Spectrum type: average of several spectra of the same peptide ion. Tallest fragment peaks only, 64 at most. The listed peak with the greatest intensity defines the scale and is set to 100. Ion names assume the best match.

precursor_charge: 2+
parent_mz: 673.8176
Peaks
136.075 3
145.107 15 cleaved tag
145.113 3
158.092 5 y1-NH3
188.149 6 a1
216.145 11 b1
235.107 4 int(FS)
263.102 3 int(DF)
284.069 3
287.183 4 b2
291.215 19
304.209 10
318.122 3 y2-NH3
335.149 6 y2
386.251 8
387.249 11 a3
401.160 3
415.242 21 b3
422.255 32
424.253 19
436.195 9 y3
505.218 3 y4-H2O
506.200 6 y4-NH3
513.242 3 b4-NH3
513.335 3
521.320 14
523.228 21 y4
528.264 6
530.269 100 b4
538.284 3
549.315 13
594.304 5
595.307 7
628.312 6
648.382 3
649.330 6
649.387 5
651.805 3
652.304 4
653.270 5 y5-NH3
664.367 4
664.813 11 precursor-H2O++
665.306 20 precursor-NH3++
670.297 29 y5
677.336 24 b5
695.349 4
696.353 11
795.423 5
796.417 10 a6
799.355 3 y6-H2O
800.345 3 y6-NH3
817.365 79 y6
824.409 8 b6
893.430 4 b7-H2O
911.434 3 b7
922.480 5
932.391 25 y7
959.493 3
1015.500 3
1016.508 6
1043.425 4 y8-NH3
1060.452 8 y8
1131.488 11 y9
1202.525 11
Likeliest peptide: [iTRAQ4plex]-AAQDFFSTC[Carbamidomethyl]R - almost certain, 99%
Monoisotopic mass: 1345.6207 Da; Bonds covered: 8 of 9; Order not fixed by the main ion series: C9-R10

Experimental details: Sample species: Plasmodium falciparum. Fragmentation = HCD.